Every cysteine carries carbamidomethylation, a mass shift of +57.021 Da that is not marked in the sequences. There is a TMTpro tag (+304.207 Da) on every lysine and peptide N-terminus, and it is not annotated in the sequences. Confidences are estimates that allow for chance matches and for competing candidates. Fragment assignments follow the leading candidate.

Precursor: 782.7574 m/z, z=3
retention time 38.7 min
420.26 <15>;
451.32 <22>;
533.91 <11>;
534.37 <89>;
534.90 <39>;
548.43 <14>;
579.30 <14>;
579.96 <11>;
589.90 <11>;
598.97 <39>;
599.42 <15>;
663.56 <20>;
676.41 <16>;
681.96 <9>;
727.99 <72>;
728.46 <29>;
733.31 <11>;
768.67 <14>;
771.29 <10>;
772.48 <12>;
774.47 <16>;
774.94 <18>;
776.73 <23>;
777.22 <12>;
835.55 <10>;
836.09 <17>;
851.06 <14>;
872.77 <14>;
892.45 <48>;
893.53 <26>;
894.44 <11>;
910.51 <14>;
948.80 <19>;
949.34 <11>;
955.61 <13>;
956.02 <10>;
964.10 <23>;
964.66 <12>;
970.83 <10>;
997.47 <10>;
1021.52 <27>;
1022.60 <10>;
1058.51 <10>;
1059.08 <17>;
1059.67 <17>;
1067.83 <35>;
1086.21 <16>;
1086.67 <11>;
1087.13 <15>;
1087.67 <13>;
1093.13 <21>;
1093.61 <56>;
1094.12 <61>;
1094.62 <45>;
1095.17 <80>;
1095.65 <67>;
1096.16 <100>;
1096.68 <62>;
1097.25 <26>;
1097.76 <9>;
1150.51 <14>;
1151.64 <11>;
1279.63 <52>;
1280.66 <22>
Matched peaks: {"y1": 451.32, "y3": 970.83, "y4": 1067.83, "y4^2": 534.37, "y5^2": 598.97, "y6^2": 663.56, "y7^2": 727.99, "y9^2": 836.09, "y11^2": 964.10, "b1": 420.26, "b2": 548.43, "b3": 676.41, "b5": 892.45, "b6": 1021.52, "b7": 1150.51, "b8": 1279.63, "b11^2": 948.80, "b5 13C": 893.53, "b6 13C": 1022.60, "b7 13C": 1151.64, "b8 13C": 1280.66}
Call: DQQTDEEEPSKK
Certainty: 99%
Formula: C81[13C]21H167N19[15N]6O36
Share of listed intensity explained: 37%
Bond coverage: 9 of 11
Measured neutral mass: 2345.250 Da
Residues whose order the peaks leave open: T4-D5, S10-K11

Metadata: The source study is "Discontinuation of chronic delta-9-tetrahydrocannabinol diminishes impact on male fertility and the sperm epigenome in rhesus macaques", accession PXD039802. The sample material stems from Macaca mulatta. The sample: run type: fraction series; material: seminal fluid; mixed conditions: pre-THC, moderate THC, heavy THC and post-discontinuation samples plus pooled reference. Proteolysis: trypsin. The mass spectrometer used for acquisition was Orbitrap Fusion. Fragment masses are of low resolution, good to about 0.5 m/z.